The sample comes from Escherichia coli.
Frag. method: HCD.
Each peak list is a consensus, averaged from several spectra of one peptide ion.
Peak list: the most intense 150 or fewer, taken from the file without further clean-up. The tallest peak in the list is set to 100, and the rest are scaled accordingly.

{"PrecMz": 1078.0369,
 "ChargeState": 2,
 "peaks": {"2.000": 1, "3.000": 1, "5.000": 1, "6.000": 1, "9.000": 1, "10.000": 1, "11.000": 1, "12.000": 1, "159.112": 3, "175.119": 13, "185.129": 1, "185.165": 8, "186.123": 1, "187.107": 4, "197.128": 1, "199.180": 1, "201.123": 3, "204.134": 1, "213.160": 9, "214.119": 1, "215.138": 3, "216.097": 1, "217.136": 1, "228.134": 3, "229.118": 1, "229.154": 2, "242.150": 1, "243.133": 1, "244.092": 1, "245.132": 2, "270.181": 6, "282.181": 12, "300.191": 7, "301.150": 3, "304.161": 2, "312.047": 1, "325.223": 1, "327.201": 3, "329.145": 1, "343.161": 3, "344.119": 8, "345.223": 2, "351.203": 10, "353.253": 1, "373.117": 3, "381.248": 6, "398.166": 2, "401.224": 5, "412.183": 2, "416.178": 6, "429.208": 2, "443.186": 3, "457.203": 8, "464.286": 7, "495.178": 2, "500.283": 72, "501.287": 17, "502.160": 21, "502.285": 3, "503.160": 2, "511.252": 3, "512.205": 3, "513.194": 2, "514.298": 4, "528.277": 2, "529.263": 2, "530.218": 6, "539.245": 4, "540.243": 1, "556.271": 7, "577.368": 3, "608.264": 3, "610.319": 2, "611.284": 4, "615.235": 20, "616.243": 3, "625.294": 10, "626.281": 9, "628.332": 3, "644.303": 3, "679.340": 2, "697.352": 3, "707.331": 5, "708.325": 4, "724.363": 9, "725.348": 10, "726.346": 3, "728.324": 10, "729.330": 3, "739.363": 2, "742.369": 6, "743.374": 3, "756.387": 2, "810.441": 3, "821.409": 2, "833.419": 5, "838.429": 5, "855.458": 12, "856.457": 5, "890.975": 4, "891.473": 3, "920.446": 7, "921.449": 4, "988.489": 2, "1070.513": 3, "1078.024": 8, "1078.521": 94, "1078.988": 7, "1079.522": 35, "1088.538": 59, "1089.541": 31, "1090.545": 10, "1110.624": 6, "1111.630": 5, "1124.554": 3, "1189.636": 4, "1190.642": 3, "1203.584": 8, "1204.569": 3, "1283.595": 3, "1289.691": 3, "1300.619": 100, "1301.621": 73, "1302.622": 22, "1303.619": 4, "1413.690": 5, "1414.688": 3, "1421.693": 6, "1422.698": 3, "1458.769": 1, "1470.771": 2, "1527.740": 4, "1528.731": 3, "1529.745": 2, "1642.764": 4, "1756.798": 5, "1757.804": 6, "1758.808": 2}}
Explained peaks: 175.12 -> y1; 304.16 -> y2; 500.28 -> y4; 833.42 -> y7; 920.45 -> y8; 1088.54 -> y10; 1300.62 -> y12; 1413.69 -> y13; 1527.74 -> y14; 1642.76 -> y15; 1756.80 -> y16; 213.16 -> b2; 300.19 -> b3; 628.33 -> b6; 742.37 -> b7; 855.46 -> b8; 1070.51 -> y10-H2O; 1283.60 -> y12-NH3; 282.18 -> b3-H2O; 381.25 -> b4-H2O; 610.32 -> b6-H2O; 724.36 -> b7-H2O; 725.35 -> b7-NH3; 838.43 -> b8-NH3; 185.17 -> a2; 1078.02 -> precursor++; 159.11 -> SV-CO internal; 186.12 -> VN-CO internal; 187.11 -> SV internal; 197.13 -> PV internal; 201.12 -> IS internal; 214.12 -> VN internal; 228.13 -> NI internal; 229.12 -> VE internal; 301.15 -> SVN internal; 329.15 -> VND internal; 343.16 -> DNI internal; 344.12 -> NDN internal; 416.18 -> SVND internal; 443.19 -> VNDN internal; 457.20 -> NDNI internal; 501.29 -> y4 isotope; 502.29 -> y4 2nd isotope; 726.35 -> b7-NH3 isotope; 743.37 -> b7 isotope; 856.46 -> b8 isotope; 921.45 -> y8 isotope; 1089.54 -> y10 isotope; 1090.55 -> y10 2nd isotope; 1301.62 -> y12 isotope; 1302.62 -> y12 2nd isotope; 1303.62 -> y12 3rd isotope; 1414.69 -> y13 isotope; 1528.73 -> y14 isotope; 1529.75 -> y14 2nd isotope; 1757.80 -> y16 isotope; 1758.81 -> y16 2nd isotope
Rank 1: VISVNDNIPDPASFADPVER (confidence 99%)
Mods: none; Chemical formula: C94H147N25O33; Intensity explained: 61%; Bonds covered: 13 of 19; Residues whose order the peaks leave open: V1-I2, P9-D10, P11-A12, F14-D16, P17-V18